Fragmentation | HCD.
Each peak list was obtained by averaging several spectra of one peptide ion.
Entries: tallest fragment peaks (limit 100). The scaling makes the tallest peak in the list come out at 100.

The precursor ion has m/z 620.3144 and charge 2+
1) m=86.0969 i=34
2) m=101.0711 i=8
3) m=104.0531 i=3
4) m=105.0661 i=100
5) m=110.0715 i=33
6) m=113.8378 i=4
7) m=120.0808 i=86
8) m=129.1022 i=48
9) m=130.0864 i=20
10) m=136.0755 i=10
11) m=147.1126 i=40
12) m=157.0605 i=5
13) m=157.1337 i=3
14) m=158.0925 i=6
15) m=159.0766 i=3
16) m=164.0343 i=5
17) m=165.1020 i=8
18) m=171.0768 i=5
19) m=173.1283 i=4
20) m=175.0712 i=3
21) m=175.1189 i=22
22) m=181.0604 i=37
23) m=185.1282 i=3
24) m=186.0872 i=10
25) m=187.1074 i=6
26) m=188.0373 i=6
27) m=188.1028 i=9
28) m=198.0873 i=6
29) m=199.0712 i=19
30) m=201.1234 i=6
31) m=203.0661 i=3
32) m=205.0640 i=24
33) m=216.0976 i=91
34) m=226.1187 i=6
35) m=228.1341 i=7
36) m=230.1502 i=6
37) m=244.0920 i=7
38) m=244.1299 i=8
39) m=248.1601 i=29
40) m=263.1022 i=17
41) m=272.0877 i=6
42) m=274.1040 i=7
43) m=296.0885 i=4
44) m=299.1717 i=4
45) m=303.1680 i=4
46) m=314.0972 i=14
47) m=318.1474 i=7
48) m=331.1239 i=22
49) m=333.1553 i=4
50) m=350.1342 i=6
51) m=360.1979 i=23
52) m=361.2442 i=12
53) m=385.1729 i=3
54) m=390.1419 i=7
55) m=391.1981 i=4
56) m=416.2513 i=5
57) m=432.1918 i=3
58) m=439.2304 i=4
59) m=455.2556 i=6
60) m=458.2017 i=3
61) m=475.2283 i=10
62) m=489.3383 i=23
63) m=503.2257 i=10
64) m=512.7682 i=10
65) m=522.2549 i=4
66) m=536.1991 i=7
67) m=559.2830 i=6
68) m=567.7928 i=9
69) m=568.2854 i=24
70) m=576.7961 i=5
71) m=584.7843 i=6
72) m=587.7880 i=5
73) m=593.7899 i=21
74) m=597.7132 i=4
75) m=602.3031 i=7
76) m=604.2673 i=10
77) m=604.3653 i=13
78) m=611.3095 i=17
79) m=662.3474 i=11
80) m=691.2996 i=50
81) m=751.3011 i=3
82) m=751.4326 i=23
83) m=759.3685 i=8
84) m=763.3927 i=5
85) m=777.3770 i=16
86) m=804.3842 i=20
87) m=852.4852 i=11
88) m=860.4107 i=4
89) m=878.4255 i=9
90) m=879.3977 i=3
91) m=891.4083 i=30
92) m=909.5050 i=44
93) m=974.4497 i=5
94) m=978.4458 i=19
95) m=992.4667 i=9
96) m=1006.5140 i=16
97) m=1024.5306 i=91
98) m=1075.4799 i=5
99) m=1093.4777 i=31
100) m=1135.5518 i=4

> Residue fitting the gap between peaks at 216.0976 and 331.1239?
The residue matching the gap of 115.0263 is aspartate (D), residue mass 115.0269.

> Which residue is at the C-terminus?
Residue: lysine (K).

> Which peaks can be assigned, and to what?
immonium L/I	86.0969
immonium Q	101.0711
immonium F	120.0808
y(1)-H2O	129.1022
y(1)-NH3	130.0864
y(1)	147.1126
internal GT	159.0766
a(2)	188.1028
b(2)-H2O	198.0873
b(2)-NH3	199.0712
b(2)	216.0976
y(2)-H2O	230.1502
internal QD	244.0920
internal DK	244.1299
y(2)	248.1601
internal FD	263.1022
internal DGT	274.1040
b(3)-NH3	314.0972
b(3)	331.1239
y(3)	361.2442
internal FDK	391.1981
y(8)++	455.2556
y(4)	489.3383
y(9)++	512.7682
y(10)-H2O++	567.7928
y(10)-NH3++	568.2854
y(10)++	576.7961
y(5)	604.3653
parent-H2O++	611.3095
y(6)	751.4326
y(7)	852.4852
y(8)	909.5050
b(9)-H2O	974.4497
b(9)	992.4667
y(9)-H2O	1006.5140
y(9)	1024.5306
y(10)-NH3	1135.5518

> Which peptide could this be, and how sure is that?
SQDGTFDKLTK
ID confidence: firm, 99%
Alternatives: nothing close

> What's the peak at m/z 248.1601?
What appears at m/z 248.1601 is y(2), namely the last 2 residues (TK), charge 1+.

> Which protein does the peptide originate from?
Small ribosomal subunit protein uS2 (rpsB, P0A7V0), residues 121 to 131.